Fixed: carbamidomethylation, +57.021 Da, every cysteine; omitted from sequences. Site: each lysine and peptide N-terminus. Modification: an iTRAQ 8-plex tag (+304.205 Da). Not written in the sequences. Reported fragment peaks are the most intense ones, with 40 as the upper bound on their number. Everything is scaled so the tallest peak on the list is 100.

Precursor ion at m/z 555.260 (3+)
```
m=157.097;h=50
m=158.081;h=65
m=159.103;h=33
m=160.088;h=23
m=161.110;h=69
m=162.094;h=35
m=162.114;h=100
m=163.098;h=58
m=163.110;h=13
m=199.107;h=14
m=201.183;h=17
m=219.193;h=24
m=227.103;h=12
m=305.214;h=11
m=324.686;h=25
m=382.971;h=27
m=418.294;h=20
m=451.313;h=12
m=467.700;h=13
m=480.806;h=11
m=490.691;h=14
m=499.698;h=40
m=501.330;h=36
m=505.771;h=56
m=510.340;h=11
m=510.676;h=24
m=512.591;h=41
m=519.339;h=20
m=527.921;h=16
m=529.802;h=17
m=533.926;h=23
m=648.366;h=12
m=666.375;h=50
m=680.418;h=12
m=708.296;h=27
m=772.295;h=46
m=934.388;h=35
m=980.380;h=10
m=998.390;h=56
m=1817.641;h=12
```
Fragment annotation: none made
Suggested sequence: unidentified

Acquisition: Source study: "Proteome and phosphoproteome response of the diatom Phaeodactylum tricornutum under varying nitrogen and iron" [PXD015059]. In terms of species, the sample is from Phaeodactylum tricornutum. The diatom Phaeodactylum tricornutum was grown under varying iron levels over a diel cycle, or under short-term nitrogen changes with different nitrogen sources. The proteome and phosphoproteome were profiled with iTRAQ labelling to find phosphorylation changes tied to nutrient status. Sample conditions: material: cells; fraction: fraction 4. What were the spectra measured on? LTQ Orbitrap Velos.